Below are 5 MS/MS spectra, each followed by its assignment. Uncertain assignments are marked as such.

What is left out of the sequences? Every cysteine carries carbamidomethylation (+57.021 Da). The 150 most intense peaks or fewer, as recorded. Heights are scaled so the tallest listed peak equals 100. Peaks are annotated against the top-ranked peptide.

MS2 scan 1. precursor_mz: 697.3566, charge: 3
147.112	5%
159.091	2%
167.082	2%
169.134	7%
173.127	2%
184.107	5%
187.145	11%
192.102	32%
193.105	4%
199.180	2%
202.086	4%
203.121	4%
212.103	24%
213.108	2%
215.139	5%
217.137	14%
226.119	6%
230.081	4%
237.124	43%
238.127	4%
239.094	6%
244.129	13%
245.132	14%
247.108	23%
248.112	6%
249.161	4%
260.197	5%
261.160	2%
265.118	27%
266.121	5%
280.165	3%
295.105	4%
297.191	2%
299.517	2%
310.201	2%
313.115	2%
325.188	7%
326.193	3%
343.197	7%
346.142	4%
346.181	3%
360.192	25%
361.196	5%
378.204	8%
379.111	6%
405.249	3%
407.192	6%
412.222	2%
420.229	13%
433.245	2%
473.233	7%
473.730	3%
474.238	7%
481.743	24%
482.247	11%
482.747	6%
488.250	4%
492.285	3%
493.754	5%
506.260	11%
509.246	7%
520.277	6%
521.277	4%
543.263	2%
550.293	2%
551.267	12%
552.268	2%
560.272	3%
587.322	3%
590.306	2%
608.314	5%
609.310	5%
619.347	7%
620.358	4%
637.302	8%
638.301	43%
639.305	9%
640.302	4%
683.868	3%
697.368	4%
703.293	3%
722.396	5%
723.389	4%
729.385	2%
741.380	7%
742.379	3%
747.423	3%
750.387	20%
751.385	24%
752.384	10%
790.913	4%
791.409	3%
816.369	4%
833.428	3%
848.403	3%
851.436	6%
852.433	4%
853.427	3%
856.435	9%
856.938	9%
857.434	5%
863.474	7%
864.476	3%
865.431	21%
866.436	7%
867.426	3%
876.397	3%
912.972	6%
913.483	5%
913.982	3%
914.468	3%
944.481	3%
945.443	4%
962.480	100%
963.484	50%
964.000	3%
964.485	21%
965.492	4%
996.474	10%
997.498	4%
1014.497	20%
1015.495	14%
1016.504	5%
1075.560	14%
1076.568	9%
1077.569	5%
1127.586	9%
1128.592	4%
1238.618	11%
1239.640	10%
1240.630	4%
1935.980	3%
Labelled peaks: 147.112 -> y1 +K | 260.197 -> y2 +L | 420.229 -> y3 +C | 551.267 -> y4 +M | 638.301 -> y5 +S | 751.385 -> y6 +I | 865.431 -> y7 +N | 962.480 -> y8 +P | 481.743 -> y8++ | 1075.560 -> y9 +I | 1238.618 -> y10 +Y | 683.868 -> y11++ +K | 741.380 -> y12++ +D | 790.913 -> y13++ +V | 856.435 -> y14++ +M | 912.972 -> y15++ +I | 265.118 -> b2 +YT | 378.204 -> b3 +I | 509.246 -> b4 +M | 608.314 -> b5 +V | 851.436 -> b7 +DK | 1014.497 -> b8 +Y | 1127.586 -> b9 +I | 848.403 -> y7-NH3 | 944.481 -> y8-H2O | 945.443 -> y8-NH3 | 473.233 -> y8-NH3++ | 247.108 -> b2-H2O | 360.192 -> b3-H2O | 590.306 -> b5-H2O | 833.428 -> b7-H2O | 996.474 -> b8-H2O | 237.124 -> a2 | 184.107 -> int. PN-CO | 187.145 -> int. TI-CO | 212.103 -> int. PN | 215.139 -> int. TI | 217.137 -> int. IM-CO | 244.129 -> int. DK | 245.132 -> int. IM | 325.188 -> int. IPN | 343.197 -> int. VDK | 346.142 -> int. MVD | 346.181 -> int. TIM | 379.111 -> int. SMC | 405.249 -> int. KYI | 407.192 -> int. DKY | 412.222 -> int. PNIS | 474.238 -> int. MVDK | 488.250 -> int. YIPN | 506.260 -> int. VDKY | 520.277 -> int. DKYI | 543.263 -> int. PNISM | 703.293 -> int. PNISMC | 213.108 -> int. PN isotope | 238.127 -> a2 isotope | 248.112 -> b2-H2O isotope | 266.121 -> b2 isotope | 326.193 -> int. IPN isotope | 361.196 -> b3-H2O isotope | 473.730 -> y8-NH3++ isotope | 482.247 -> y8++ isotope | 482.747 -> y8++ 2nd isotope | 521.277 -> int. DKYI isotope | 552.268 -> y4 isotope | 609.310 -> b5 isotope | 639.305 -> y5 isotope | 640.302 -> y5 2nd isotope | 752.384 -> y6 isotope | 791.409 -> y13++ isotope | 852.433 -> b7 isotope | 853.427 -> b7 2nd isotope | 856.938 -> y14++ isotope | 857.434 -> y14++ 2nd isotope | 866.436 -> y7 isotope | 867.426 -> y7 2nd isotope | 913.483 -> y15++ isotope | 913.982 -> y15++ 2nd isotope | 914.468 -> y15++ 3rd isotope | 963.484 -> y8 isotope | 964.485 -> y8 2nd isotope | 965.492 -> y8 3rd isotope | 1015.495 -> b8 isotope | 1016.504 -> b8 2nd isotope | 1076.568 -> y9 isotope | 1077.569 -> y9 2nd isotope | 1128.592 -> b9 isotope | 1239.640 -> y10 isotope | 1240.630 -> y10 2nd isotope
Ranked matches:
1. YTIMVDKYIPNISMCLK picked at isotope +1 (very strong)
PTMs: only the fixed ones | Chemical formula: C94H153N21O26S3 | Calculated monoisotopic mass: 2088.0458 Da | Bonds covered: 15 of 16 | From protein: Condensin-2 complex subunit D3 (NCAPD3, P42695)

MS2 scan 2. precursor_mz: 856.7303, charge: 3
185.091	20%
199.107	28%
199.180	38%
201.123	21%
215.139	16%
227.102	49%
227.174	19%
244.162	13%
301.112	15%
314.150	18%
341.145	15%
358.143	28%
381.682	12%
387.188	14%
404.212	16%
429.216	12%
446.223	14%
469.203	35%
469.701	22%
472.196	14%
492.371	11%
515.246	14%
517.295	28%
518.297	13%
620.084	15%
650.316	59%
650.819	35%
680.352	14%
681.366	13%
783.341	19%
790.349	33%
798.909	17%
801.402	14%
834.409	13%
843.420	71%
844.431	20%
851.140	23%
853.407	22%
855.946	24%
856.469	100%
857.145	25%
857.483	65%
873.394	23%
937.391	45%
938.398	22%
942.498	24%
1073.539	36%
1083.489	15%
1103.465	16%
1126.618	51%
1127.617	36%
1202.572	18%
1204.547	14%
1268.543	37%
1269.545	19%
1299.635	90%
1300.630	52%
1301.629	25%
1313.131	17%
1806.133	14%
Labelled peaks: 404.212 -> y3 +QEK | 517.295 -> y4 +I | 680.352 -> y5 +Y | 843.420 -> y6 +Y | 942.498 -> y7 +V | 1073.539 -> y8 +M | 1202.572 -> y9 +E | 1299.635 -> y10 +P | 650.316 -> y10++ | 446.223 -> b4 | 790.349 -> b7 +SEQ | 937.391 -> b8 +M(ox) | 469.203 -> b8++ | 1268.543 -> b11 +PSF | 387.188 -> y3-NH3 | 515.246 -> b5-H2O | 873.394 -> b8-CH4SO | 1103.465 -> b10-H2O | 1204.547 -> b11-CH4SO | 185.091 -> int. PS | 199.107 -> int. PE-CO | 227.102 -> int. PE | 358.143 -> int. PEM | 429.216 -> int. PSFP | 783.341 -> int. PEMVYY | 469.701 -> b8++ isotope | 518.297 -> y4 isotope | 650.819 -> y10++ isotope | 681.366 -> y5 isotope | 844.431 -> y6 isotope | 938.398 -> b8 isotope | 1269.545 -> b11 isotope | 1300.630 -> y10 isotope | 1301.629 -> y10 2nd isotope
Ranked matches:
1. KESTSEQM(ox)PSFPEMVYYIQEK picked at isotope +1 (very strong)
PTMs: oxidation on M8 | Chemical formula: C113H171N25O39S2 | Calculated monoisotopic mass: 2566.1607 Da | Bonds covered: 11 of 20 | From protein: Proteasome adapter and scaffold protein ECM29 (ECPAS, Q5VYK3)

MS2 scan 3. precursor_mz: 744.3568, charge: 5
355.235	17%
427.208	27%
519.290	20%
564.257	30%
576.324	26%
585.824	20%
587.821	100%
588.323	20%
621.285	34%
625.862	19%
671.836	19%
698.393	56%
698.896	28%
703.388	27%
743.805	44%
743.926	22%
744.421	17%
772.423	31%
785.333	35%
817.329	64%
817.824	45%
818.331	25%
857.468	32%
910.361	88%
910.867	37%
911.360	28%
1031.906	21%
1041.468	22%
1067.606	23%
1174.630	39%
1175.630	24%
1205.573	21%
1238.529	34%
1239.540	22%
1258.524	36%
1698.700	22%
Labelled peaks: none
Ranked matches: no reliable match

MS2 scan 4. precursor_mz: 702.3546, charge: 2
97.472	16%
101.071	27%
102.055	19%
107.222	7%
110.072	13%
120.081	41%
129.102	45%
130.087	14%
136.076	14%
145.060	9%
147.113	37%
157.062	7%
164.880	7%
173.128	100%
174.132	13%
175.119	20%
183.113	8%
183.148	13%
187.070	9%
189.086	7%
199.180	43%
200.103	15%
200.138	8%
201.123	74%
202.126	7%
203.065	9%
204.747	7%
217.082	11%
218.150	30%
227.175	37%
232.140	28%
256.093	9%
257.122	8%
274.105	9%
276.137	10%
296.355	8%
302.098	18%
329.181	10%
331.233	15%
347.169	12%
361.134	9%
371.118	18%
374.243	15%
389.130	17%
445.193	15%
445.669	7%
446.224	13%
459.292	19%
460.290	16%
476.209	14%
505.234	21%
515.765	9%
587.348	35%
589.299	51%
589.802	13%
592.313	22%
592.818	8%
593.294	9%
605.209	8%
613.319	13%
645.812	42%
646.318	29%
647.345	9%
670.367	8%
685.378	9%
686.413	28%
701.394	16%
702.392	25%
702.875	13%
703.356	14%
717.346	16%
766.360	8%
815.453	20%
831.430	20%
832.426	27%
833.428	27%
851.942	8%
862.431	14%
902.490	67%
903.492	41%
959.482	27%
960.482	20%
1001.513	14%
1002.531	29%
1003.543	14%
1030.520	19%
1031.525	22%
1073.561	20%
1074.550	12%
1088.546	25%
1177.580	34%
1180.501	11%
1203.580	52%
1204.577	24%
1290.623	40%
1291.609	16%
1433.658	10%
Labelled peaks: 147.113 -> y1 +K | 831.430 -> y6 | 959.482 -> y7 +Q | 1030.520 -> y8 +A | 515.765 -> y8++ | 1177.580 -> y9 +M(ox) | 589.299 -> y9++ | 1290.623 -> y10 +L | 645.812 -> y10++ | 227.175 -> b2 +IL | 129.102 -> y1-H2O | 130.087 -> y1-NH3 | 199.180 -> a2 | 670.367 -> prec-CH4SO++ | 101.071 -> Q immonium | 102.055 -> E immonium | 136.076 -> Y immonium | 589.802 -> y9++ isotope | 646.318 -> y10++ isotope | 960.482 -> y7 isotope | 1031.525 -> y8 isotope | 1291.609 -> y10 isotope
Ranked matches:
1. ILM(ox)AQKIEAY(ph)K (very strong)
PTMs: oxidation on M3 and phosphorylation on Y10 | Chemical formula: C60H103N14O20PS | Calculated monoisotopic mass: 1402.6931 Da | Bonds covered: 6 of 10

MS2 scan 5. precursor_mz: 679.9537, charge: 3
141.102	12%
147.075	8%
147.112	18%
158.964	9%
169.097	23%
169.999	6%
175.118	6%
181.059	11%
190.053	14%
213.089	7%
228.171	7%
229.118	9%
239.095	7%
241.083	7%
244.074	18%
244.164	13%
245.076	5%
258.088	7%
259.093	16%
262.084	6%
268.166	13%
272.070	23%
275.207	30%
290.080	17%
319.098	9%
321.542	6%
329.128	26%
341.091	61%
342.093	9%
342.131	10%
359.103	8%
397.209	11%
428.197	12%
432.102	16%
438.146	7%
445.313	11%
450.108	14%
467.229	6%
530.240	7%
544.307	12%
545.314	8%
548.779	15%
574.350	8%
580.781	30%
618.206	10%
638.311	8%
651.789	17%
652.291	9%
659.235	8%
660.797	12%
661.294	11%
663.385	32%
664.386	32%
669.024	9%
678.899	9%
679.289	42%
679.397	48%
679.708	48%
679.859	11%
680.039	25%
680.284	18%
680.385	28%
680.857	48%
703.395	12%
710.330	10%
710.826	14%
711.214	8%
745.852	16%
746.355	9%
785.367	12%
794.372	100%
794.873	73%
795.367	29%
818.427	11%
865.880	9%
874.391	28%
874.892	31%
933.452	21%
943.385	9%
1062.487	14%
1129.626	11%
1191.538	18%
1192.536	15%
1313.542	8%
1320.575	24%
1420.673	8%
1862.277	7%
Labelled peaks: 147.112 -> y1 +K | 275.207 -> y2 +K | 445.313 -> y4 +AV | 574.350 -> y5 +E | 703.395 -> y6 +E | 818.427 -> y7 +D | 933.452 -> y8 +D | 467.229 -> y8++ | 1062.487 -> y9 +E | 1191.538 -> y10 +E | 1320.575 -> y11 +E | 660.797 -> y11++ | 710.330 -> y12++ +V | 745.852 -> y13++ +A | 794.372 -> y14++ +P | 874.391 -> y15++ +C | 290.080 -> b2 +EC | 450.108 -> b3 +C | 618.206 -> b5 +PA | 651.789 -> y11-H2O++ | 785.367 -> y14-H2O++ | 865.880 -> y15-NH3++ | 272.070 -> b2-H2O | 432.102 -> b3-H2O | 262.084 -> a2 | 141.102 -> int. PA-CO | 169.097 -> int. PA | 228.171 -> int. VK | 229.118 -> int. VE | 241.083 -> int. EE-H2O | 245.076 -> int. ED | 258.088 -> int. CP | 259.093 -> int. EE | 268.166 -> int. PAV | 329.128 -> int. CPA | 397.209 -> int. PAVE | 428.197 -> int. CPAV | 652.291 -> y11-H2O++ isotope | 661.294 -> y11++ isotope | 710.826 -> y12++ isotope | 746.355 -> y13++ isotope | 794.873 -> y14++ isotope | 795.367 -> y14++ 2nd isotope | 874.892 -> y15++ isotope | 1192.536 -> y10 isotope
Ranked matches:
1. ECCPAVEEEDDEEAVKK picked at isotope +1 (very strong)
PTMs: only the fixed ones | Chemical formula: C81H129N21O36S2 | Calculated monoisotopic mass: 2035.8351 Da | Bonds covered: 14 of 16 | From protein: Protein phosphatase 1 regulatory subunit 15A (PPP1R15A, O75807)

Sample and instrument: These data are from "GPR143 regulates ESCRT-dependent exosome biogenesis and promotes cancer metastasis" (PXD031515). Species: Homo sapiens. Measurements were performed with Q Exactive as the instrument.